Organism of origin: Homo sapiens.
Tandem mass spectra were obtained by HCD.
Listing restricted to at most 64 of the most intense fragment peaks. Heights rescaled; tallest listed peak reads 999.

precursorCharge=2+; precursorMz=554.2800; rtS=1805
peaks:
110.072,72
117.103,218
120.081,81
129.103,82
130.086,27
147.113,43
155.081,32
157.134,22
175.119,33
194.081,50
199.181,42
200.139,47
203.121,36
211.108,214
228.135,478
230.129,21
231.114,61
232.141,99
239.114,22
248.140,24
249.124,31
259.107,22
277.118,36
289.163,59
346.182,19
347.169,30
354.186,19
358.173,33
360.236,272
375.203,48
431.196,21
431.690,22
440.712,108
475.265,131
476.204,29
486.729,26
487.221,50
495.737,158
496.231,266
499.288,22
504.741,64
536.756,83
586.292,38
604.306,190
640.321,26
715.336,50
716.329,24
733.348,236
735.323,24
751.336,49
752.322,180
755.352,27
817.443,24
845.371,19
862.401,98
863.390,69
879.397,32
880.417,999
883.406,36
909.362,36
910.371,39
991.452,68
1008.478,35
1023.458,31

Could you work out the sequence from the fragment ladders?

Precursor neutral mass is 1106.545 Da (m/z 554.2800, charge state 2+).

Start at 19.018 (water plus a proton) and follow the y series from the C-terminus:
y1 147.113: +128.095 = K
y3 360.236: +213.123 = tentatively G + R, or N + V, order unknown
y4 475.265: +115.029 = possibly D
y5 604.306: +129.041 = E
y6 733.348: +129.042 = E
y7 880.417: +147.069 = F
y8 1008.478: +128.061 = Q
Gap between the last y ion and the whole peptide (MH+): 99.07 = V

b ladder, starting at 1.007 for a proton, read from the N-terminus:
b2 228.135: +227.128 = tentatively A + R, or L/I + N, or Q + V, order unknown
b3 375.203: +147.068 = F

Putting the steps together: VQFEE(115.029 Da)(213.123 Da)K. This is not a full sequence.

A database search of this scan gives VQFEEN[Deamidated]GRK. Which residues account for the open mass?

Gap 115.029 -> N[Deamidated] (115.027)
Gap 213.123 -> GR (213.123)
Its calculated mass is 1106.536 Da, and the precursor gives 1106.545.

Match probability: 90%
Identified fragments: 147.113 y1, 360.236 y3, 475.265 y4, 604.306 y5, 733.348 y6, 880.417 y7, 440.712 y7^2, 1008.478 y8, 504.741 y8^2, 228.135 b2, 375.203 b3, 129.103 y1-H2O, 130.086 y1-NH3, 586.292 y5-H2O, 715.336 y6-H2O, 716.329 y6-NH3, 862.401 y7-H2O, 863.390 y7-NH3, 991.452 y8-NH3, 495.737 y8-H2O^2, 496.231 y8-NH3^2, 211.108 b2-NH3, 358.173 b3-NH3, 487.221 b4-NH3, 200.139 a2, 249.124 int. FE-CO, 259.107 int. FE-H2O, 277.118 int. FE, 120.081 immonium F